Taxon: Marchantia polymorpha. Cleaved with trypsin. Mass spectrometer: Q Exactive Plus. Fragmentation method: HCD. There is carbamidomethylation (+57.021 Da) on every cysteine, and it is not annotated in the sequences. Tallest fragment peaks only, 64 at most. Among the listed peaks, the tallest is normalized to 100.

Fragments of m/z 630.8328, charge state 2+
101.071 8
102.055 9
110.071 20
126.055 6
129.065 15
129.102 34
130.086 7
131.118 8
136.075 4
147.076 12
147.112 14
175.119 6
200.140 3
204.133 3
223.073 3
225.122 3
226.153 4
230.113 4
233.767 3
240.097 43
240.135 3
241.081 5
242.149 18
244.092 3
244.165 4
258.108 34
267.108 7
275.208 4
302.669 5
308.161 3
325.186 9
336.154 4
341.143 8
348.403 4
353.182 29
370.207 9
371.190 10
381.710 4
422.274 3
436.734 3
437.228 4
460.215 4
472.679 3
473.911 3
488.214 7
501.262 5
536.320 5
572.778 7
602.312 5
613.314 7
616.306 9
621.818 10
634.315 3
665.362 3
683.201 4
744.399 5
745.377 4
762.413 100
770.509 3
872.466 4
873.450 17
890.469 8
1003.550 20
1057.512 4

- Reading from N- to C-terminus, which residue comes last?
  Lysine [K].

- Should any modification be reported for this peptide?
  Negative.

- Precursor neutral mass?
  In daltons, 1259.651, from (m/z − 1.00728) × 2.

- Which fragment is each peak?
  147.112 = y1, 275.208 = y2, 422.274 = y3, 536.320 = y4, 665.362 = y5, 762.413 = y6, 381.710 = y6++, 890.469 = y7, 1003.550 = y8, 258.108 = b2, 371.190 = b3, 129.102 = y1-H2O, 130.086 = y1-NH3, 744.399 = y6-H2O, 745.377 = y6-NH3, 872.466 = y7-H2O, 873.450 = y7-NH3, 436.734 = y7-H2O++, 437.228 = y7-NH3++, 240.097 = b2-H2O, 241.081 = b2-NH3, 353.182 = b3-H2O, 102.055 = a1, 230.113 = a2, 621.818 = precursor-H2O++, 242.149 = internal QL, 244.092 = internal EN, 341.143 = internal PEN, 370.207 = internal QLQ, 488.214 = internal PENF, 616.306 = internal PENFK, 101.071 = imm Q

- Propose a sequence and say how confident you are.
  1) EQLQPENFKK (99%)